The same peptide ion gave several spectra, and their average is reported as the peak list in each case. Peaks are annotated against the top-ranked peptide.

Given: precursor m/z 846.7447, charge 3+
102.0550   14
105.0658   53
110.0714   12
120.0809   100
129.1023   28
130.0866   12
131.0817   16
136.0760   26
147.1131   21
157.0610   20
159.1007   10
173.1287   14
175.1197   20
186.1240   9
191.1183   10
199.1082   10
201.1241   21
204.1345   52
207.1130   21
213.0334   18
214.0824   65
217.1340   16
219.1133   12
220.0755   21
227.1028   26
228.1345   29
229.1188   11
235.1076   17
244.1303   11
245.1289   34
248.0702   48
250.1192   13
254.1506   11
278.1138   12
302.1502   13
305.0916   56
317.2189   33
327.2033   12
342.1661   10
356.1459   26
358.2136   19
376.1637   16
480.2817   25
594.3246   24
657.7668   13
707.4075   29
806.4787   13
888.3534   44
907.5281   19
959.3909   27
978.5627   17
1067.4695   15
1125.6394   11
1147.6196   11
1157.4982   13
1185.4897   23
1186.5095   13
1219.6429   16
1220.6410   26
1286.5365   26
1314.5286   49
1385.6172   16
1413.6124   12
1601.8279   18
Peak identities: y1 +K (147.11) | y2 +G (204.13) | y3 +L (317.22) | y4 +Y (480.28) | y5 +N (594.32) | y6 +L (707.41) | y7 +V (806.48) | y8 +T (907.53) | y9 +A (978.56) | y10 +F (1125.64) | b2 +SC[+57.0215] (248.07) | b3 +G (305.09) | b8 (888.35) | b9 +A (959.39) | b11 +PE (1185.49) | b12 +E (1314.53) | y1-H2O (129.10) | y1-NH3 (130.09) | y2-H2O (186.12) | a2 (220.08) | a11 (1157.50) | a12 (1286.54) | internal TV-CO (173.13) | internal FA-CO (191.12) | internal PE-CO (199.11) | internal TV (201.12) | internal SF-CO (207.11) | internal FA (219.11) | internal PE (227.10) | internal LN (228.13) | internal EV (229.12) | internal SF (235.11) | internal GVS (244.13) | internal NY-CO (250.12) | internal NY (278.11) | internal VLN (327.20) | internal PEE (356.15) | imm E (102.06) | imm F (120.08) | imm Y (136.08) | b11 13C (1186.51)
Candidate peptides:
* SC[+57.0215]GVSFLDAPEEVFATVLNYLGK + a sodium ion in place of a proton (+21.982 Da) (site open) [near certain, 99%]
Source protein: Putrescine-binding periplasmic protein PotF (potF, P31133)
Residues: 174-196
Protein's organism: Escherichia coli

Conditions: Organism: Escherichia coli. Fragmentation was carried out by HCD.